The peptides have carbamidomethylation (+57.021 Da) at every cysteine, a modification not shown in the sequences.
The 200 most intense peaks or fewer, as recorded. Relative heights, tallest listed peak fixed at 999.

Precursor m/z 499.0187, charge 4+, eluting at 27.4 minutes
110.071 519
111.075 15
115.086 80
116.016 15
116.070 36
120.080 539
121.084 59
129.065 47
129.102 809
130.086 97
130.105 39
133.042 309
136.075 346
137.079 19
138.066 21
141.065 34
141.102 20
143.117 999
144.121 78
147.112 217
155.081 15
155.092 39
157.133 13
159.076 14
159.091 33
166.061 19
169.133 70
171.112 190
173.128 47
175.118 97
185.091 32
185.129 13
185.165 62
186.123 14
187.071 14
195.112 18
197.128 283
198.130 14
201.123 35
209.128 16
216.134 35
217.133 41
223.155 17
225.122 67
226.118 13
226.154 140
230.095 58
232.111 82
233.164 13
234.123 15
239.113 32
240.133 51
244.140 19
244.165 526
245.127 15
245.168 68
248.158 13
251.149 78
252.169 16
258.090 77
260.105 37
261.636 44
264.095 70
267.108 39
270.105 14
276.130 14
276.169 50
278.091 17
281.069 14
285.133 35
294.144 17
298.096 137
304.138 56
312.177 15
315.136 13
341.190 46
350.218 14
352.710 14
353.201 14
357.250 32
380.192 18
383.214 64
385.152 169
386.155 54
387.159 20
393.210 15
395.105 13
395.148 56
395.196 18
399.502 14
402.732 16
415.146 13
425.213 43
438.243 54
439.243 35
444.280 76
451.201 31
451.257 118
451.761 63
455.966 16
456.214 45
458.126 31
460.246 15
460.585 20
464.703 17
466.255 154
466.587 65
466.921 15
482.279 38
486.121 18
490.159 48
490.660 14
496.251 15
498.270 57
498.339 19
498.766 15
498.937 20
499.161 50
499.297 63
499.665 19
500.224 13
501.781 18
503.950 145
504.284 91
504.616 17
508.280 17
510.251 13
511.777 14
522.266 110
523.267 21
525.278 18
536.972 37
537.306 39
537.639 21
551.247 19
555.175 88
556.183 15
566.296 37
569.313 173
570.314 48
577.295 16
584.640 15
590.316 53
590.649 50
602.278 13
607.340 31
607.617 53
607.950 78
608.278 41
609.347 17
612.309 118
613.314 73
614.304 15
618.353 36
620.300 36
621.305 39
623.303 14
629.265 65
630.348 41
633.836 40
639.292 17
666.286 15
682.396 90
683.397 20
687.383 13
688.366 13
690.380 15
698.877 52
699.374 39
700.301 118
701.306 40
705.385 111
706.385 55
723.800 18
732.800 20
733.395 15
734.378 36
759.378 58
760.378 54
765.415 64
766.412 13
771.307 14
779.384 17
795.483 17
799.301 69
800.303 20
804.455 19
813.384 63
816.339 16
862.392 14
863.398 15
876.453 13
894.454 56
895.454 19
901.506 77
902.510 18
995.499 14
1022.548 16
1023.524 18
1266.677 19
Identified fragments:
mz,ion
147.112,y1
248.158,y2
252.169,y4 2+
618.353,y5
705.385,y6
804.455,y7
402.732,y7 2+
901.506,y8
451.257,y8 2+
501.781,y9 2+
630.348,y11 2+
698.877,y12 2+
466.255,y12 3+
503.950,y13 3+
536.972,y14 3+
590.316,y15 3+
225.122,b2
385.152,b3
863.398,b7
496.251,b8 2+
129.102,y1-H2O
130.086,y1-NH3
116.070,y2-NH3 2+
688.366,y6-NH3
876.453,y15-NH3 2+
197.128,a2
350.218,internal VLH
380.192,internal LHE
110.071,immonium H
133.042,immonium C(cam)
111.075,immonium H 13C
130.105,y1-H2O 13C
198.130,a2 13C
386.155,b3 13C
387.159,b3 13C2
451.761,y8 2+ 13C
466.587,y12 3+ 13C
466.921,y12 3+ 13C2
504.284,y13 3+ 13C
504.616,y13 3+ 13C2
537.306,y14 3+ 13C
537.639,y14 3+ 13C2
590.649,y15 3+ 13C
699.374,y12 2+ 13C
706.385,y6 13C
902.510,y8 13C
Peptide: (-17.03)-QLCVLHEKTPVSDRVTK 99%
Mods: cyclisation to pyroglutamate on the N-terminus
Precursor mass error: -0.3 ppm
Intensity explained: 34%
Cleavages seen: 14 of 16
Species: Homo sapiens
Apparently also in the isolation window: GLPCHCPFKEGTYSLPK, charge 4, m/z 498.49; its peaks: b2 171.112, y2 244.165, y3 357.250, y4 444.280, y5 607.340, y7 765.415, y8 894.454, y9 1022.548

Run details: The biological material was derived from Homo sapiens. Recorded for this sample: material: urine; clinical group: healthy; extract: protein fraction (ultrafiltration retentate, digested); fraction: fraction 7-9; method: LC-MS/MS, Q Exactive. Ions fragmented via HCD.